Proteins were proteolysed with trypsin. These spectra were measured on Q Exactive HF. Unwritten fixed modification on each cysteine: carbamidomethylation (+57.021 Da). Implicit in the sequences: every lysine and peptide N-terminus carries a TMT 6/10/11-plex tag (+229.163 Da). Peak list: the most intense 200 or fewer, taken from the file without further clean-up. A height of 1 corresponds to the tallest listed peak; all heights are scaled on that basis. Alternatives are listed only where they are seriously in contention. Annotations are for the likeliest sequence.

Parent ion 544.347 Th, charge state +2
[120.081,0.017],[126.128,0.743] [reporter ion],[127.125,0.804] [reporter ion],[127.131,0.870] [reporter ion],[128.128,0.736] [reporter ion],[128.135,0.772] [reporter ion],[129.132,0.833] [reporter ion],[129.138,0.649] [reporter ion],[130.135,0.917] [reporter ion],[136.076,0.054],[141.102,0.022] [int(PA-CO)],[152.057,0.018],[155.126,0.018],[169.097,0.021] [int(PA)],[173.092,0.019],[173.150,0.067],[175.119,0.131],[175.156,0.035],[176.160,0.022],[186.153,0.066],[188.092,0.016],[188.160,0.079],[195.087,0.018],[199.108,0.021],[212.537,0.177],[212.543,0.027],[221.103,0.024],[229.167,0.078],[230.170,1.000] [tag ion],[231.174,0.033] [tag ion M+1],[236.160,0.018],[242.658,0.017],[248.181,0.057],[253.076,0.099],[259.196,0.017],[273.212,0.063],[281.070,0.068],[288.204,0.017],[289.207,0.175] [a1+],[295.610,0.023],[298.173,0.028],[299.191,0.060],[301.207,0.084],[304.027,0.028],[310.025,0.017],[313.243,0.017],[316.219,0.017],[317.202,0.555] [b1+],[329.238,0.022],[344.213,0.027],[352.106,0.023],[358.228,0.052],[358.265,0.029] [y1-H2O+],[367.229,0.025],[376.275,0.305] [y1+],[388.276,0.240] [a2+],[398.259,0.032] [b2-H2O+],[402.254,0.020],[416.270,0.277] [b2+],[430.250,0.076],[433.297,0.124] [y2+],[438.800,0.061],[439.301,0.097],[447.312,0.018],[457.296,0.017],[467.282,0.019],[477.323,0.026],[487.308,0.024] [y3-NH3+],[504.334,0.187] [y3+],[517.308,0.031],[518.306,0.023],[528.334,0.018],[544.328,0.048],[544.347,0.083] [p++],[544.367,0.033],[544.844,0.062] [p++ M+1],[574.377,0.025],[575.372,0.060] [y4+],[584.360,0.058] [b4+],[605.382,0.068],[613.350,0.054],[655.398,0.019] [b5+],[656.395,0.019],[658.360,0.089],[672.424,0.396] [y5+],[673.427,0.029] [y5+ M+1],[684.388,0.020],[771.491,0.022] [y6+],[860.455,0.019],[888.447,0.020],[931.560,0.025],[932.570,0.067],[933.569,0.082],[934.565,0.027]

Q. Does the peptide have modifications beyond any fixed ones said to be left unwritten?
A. None.

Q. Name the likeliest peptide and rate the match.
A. SVPAAGK
Estimated probability: 0.99

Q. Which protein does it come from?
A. Treacle protein (Tcof1, O08784), residues 731 to 737.

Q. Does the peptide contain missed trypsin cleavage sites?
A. No missed cleavages.

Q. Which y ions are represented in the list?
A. y1, y2, y3, y4, y5 and y6.